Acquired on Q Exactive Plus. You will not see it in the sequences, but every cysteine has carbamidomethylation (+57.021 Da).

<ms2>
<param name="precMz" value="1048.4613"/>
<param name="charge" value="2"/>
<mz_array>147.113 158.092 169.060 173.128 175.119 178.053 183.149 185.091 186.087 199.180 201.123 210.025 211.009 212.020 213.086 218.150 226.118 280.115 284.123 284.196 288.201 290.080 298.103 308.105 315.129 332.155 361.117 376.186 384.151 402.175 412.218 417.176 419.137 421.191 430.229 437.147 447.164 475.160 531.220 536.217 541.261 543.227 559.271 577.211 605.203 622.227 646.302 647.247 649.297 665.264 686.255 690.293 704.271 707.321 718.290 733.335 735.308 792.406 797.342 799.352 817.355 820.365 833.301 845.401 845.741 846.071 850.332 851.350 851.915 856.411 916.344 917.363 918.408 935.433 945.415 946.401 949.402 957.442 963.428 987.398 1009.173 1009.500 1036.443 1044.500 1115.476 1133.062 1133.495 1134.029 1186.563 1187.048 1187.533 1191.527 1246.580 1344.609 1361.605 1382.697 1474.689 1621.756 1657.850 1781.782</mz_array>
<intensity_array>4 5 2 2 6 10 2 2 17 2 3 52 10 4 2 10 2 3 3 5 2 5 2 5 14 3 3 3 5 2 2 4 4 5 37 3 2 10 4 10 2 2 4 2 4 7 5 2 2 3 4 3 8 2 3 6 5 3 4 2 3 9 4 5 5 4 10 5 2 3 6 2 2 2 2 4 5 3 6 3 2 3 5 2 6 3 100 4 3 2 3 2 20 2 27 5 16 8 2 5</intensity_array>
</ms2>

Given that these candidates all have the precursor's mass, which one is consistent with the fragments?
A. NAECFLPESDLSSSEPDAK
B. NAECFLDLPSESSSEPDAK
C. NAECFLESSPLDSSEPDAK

B

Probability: 99%
Fragment ions: 1133.495: y11, 430.229: y4, 1361.605: y13, 1246.580: y12, 186.087: b2, 1474.689: y14, 315.129: b3, 536.217: int(CFLD), 218.150: y2, 475.160: b4, 850.332: b7, 820.365: y8, 1621.756: y15, 622.227: b5, 733.335: y7, 1115.476: y11-H2O, 963.428: b8, 735.308: b6, 1036.443: y10, 851.350: b7 iso1, 421.191: int(CFL), 158.092: a2, 290.080: int(EC), 646.302: y6, 1781.782: y16, 949.402: y9, 308.105: int(CF), 147.113: y1, 946.401: b8-NH3, 419.137: int(ECF-H2O), 559.271: y5, 605.203: b5-NH3, 280.115: int(CF-CO), 361.117: int(AEC), 437.147: int(ECF), 718.290: b6-NH3, 376.186: int(FLD), 201.123: y2-NH3, 284.123: int(PDA), 169.060: b2-NH3, 447.164: a4, 298.103: b3-NH3, 541.261: y5-H2O, 707.321: a6, 213.086: int(PD), 412.218: y4-H2O, 945.415: b8-H2O, 935.433: a8, 185.091: int(PS)